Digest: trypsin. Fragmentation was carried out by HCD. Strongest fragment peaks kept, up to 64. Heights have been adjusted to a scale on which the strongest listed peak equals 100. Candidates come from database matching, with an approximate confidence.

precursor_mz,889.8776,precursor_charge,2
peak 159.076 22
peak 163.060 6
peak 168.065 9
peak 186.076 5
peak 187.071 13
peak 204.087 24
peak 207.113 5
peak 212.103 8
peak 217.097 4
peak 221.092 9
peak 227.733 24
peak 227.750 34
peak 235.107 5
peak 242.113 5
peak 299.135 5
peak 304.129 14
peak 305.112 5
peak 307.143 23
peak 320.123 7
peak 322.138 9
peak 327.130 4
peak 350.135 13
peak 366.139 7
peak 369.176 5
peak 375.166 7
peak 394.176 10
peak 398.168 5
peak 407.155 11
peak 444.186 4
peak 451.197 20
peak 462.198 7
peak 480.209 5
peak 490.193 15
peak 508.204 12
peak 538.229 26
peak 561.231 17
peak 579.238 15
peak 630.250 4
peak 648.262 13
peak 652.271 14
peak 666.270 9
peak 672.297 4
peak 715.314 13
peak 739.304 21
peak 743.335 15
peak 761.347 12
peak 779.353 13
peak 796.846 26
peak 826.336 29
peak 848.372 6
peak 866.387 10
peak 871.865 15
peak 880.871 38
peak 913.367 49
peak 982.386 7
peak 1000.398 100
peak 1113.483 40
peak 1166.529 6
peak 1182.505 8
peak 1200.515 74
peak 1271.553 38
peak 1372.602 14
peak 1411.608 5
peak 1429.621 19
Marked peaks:
ion	m/z
a2	159.076
b2	187.071
internal-AY-CO	207.113
internal-YG	221.092
internal-AY	235.107
y2	307.143
a3	322.138
b3	350.135
y3	394.176
b4	407.155
y4	451.197
a5	480.209
b5-H2O	490.193
b5	508.204
y5	538.229
b6-H2O	561.231
b6	579.238
b7-H2O	648.262
y6	652.271
b7	666.270
y15^2+	715.314
y7	739.304
b8-H2O	761.347
b8	779.353
y16^2+	796.846
y8	826.336
b9-H2O	848.372
b9	866.387
parent-H2O^2+	880.871
y9	913.367
y10-H2O	982.386
y10	1000.398
y11	1113.483
y12-H2O	1182.505
y12	1200.515
y13	1271.553
y14	1372.602
y15-H2O	1411.608
y15	1429.621
Best candidate: DAYGTASLSSSSNSGSC[Carbamidomethyl]K (near certain)
Mods: carbamidomethylation on C17
Calculated mass: 1777.7425 Da
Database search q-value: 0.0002
Measured neutral mass: 1777.741 Da